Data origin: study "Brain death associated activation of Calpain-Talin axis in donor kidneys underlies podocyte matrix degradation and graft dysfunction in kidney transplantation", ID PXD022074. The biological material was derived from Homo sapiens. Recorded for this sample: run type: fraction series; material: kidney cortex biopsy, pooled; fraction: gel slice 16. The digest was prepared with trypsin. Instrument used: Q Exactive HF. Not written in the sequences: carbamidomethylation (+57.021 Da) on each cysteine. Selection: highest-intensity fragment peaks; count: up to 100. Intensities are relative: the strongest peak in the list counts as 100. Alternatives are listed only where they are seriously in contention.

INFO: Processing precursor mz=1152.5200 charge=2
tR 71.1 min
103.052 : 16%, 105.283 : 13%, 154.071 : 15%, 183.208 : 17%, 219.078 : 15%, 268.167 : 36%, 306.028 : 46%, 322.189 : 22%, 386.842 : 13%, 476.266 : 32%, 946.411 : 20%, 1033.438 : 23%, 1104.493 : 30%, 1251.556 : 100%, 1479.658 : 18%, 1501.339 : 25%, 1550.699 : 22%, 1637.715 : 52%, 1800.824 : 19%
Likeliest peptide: VSVMSYSAK[+100.0160]FASCFYGPFR
Estimated probability: 90%
Other contenders: none found
Modifications: succinylation on K9 | Precursor error: -5.9 ppm | Bond coverage: 10 of 18 | From protein: Delta-aminolevulinic acid dehydratase (ALAD, P13716) | Residues: 191-209 | Protein's organism: Homo sapiens | Measured neutral mass: 2303.025 Da | Order taken from the database: V1-S5, C13-Y15, G16-P17, F18-R19
Explained peaks: internal MS (219.08); b3-18 (268.17); y2 (322.19); y4 (476.27); y7 (946.41); y8 (1033.44); y9 (1104.49); y10 (1251.56); y11 (1479.66); y12 (1550.70); y13 (1637.72); y14 (1800.82)